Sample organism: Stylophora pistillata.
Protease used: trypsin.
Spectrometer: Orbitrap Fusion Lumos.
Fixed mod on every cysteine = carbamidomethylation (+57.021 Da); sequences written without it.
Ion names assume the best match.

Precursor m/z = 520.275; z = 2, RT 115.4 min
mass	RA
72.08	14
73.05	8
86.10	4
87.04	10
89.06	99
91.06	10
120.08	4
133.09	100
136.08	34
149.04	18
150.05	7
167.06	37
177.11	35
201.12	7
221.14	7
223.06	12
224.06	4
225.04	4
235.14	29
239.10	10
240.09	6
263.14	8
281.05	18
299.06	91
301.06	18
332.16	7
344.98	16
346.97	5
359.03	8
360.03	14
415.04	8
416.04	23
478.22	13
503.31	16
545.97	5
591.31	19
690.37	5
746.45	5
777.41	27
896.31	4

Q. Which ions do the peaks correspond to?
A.
immonium V 72.08
immonium L/I 86.10
immonium Y 136.08
a2+ 235.14
b2+ 263.14
b3-H2O+ 332.16
y4+ 478.22
y5+ 591.31
y6+ 690.37
y7+ 777.41

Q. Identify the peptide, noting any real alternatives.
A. VYSVLSSRE, probability 99%

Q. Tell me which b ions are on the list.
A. b2.

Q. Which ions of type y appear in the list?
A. y4, y5, y6 and y7.

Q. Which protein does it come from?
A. carbonic anhydrase (CA2, C0IX24), residues 308 to 316.